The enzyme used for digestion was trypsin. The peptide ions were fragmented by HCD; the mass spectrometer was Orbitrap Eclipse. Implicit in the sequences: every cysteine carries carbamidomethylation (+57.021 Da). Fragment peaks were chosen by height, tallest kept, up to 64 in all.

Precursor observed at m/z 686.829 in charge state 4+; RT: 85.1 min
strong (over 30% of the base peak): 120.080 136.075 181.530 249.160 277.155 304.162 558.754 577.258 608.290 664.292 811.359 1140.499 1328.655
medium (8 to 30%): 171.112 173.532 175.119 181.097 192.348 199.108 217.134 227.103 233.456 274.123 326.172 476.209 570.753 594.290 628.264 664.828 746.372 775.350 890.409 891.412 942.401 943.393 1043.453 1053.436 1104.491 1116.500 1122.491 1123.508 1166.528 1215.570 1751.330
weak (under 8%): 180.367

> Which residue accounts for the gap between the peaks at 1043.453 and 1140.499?
The two peaks differ by 97.046; this matches proline (P), residue mass 97.053.

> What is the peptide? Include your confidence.
YLPFEKDICPEVIPTMFSTGDER (prob. 99%)

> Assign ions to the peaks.
175.12 y1 | 304.16 y2 | 476.21 y4 | 577.26 y5 | 664.29 y6 | 811.36 y7 | 942.40 y8 | 1043.45 y9 | 1140.50 y10 | 570.75 y10++ | 277.16 b2 | 1122.49 y10-H2O | 249.16 a2 | 171.11 int PT-CO | 181.10 int PT-H2O | 199.11 int PT | 227.10 int PE | 274.12 int IC | 326.17 int PEV | 120.08 immonium F | 136.08 immonium Y